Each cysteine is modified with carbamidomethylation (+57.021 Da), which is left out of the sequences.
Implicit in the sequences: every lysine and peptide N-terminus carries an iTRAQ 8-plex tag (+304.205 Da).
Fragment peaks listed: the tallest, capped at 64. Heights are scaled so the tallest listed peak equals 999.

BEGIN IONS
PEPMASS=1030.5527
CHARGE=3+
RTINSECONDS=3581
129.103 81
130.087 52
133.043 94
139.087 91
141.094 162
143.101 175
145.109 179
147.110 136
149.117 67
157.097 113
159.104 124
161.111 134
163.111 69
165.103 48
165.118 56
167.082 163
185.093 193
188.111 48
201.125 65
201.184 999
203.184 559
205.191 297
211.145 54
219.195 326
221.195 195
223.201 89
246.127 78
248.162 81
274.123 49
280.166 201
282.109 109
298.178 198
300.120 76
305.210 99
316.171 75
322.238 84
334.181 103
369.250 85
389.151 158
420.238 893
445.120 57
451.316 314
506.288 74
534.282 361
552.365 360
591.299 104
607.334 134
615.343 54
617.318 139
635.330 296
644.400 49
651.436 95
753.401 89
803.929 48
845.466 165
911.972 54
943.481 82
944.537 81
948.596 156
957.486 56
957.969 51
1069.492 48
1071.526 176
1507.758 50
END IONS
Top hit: DNTPLVERFETFCLDPSLVTK
ID confidence: 99%
Explained intensity: 44%; Cleavages seen: 13 of 20; Protein: Signal recognition particle subunit SRP68 (Srp68, A0A8I6G2B2); Protein positions: 616-636; Neutral mass: 3088.636 Da
Assigned peaks: {"immonium C(cam)": 133.04, "internal PSL-H2O": 280.17, "internal DPS-H2O": 282.11, "internal PSL": 298.18, "internal DPS": 300.12, "cleaved tag": 305.21, "internal CLD": 389.15, "b1": 420.24, "y1": 451.32, "a2": 506.29, "b2": 534.28, "y2": 552.37, "a3": 607.33, "b8^2+": 615.34, "b3-H2O": 617.32, "b3": 635.33, "y3": 651.44, "b10^2+": 753.40, "b11^2+": 803.93, "b5": 845.47, "b6": 944.54, "y6": 948.60, "b13^2+": 957.49, "b15^2+": 1071.53}

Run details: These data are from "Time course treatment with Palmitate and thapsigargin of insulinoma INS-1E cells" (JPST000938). The sample was sourced from Rattus rattus. Sample conditions: material: INS-1E insulinoma cells; strain: INS-1E. Digestion enzyme: trypsin. MS instrument: LTQ Orbitrap Velos | fragmentation: HCD.